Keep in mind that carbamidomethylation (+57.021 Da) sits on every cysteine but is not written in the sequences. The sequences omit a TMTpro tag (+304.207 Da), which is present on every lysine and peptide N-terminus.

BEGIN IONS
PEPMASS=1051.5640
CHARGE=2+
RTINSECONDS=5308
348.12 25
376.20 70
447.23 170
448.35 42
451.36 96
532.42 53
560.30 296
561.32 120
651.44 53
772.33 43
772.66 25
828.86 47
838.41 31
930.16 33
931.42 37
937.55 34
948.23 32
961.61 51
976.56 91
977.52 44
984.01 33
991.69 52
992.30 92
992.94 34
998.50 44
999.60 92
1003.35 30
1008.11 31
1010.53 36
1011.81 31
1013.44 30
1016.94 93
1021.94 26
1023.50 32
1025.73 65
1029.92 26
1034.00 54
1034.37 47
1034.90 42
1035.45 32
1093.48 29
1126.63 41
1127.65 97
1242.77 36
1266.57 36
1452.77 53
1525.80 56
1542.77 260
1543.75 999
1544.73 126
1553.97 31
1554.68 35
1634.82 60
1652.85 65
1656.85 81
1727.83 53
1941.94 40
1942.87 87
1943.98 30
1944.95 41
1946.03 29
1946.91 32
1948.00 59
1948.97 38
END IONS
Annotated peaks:
451.36 → y1 +K
651.44 → y3 +TV
1126.63 → y6 +CEW
1542.77 → y10
376.20 → b1 +A
447.23 → b2 +A
560.30 → b3 +I
976.56 → b7
1525.80 → y10-NH3
1634.82 → b12-NH3
448.35 → b2 13C
561.32 → b3 13C
977.52 → b7 13C
Sequence: AAIPGFDCEWTVK (very high)
Precursor error: -1.4 ppm | Intensity explained: 30% | Backbone bonds with an ion: 6 of 12 | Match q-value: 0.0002 | Source protein: UDP-glucose 4-epimerase (KY5_0153c, A0A291Q0G1) | Protein positions: 282-294 | Species: Streptomyces formicae | Precursor neutral mass: 2101.113 Da

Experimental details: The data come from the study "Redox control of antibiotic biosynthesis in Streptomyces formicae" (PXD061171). The sample was taken from Streptomyces formicae. Protein cleavage by trypsin. Instrument and fragmentation method: Orbitrap Eclipse, CID. Expect fragment mass errors of up to 0.5 m/z.